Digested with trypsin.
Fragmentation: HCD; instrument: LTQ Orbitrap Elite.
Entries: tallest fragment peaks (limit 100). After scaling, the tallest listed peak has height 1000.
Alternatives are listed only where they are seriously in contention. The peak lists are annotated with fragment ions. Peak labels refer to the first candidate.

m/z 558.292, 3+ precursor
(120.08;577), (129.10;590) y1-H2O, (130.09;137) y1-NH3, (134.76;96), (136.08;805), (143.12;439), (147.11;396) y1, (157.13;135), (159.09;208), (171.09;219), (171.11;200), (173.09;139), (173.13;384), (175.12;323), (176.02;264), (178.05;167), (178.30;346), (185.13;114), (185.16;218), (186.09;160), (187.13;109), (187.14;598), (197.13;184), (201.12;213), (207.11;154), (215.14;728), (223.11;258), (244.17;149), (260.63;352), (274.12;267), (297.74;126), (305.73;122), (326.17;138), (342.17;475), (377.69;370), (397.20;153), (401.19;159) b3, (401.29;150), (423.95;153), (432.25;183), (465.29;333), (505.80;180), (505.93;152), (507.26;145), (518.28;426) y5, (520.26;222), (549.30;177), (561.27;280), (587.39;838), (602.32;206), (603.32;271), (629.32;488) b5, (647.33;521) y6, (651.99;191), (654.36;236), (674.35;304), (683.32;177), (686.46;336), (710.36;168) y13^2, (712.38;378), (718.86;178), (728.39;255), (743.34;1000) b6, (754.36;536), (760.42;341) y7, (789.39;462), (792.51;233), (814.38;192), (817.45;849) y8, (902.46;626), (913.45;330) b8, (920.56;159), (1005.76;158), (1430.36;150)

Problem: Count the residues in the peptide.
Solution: A total of 15 residues.

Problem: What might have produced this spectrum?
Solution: RPM[Oxidation]LDNLGLENTGVK (0.99)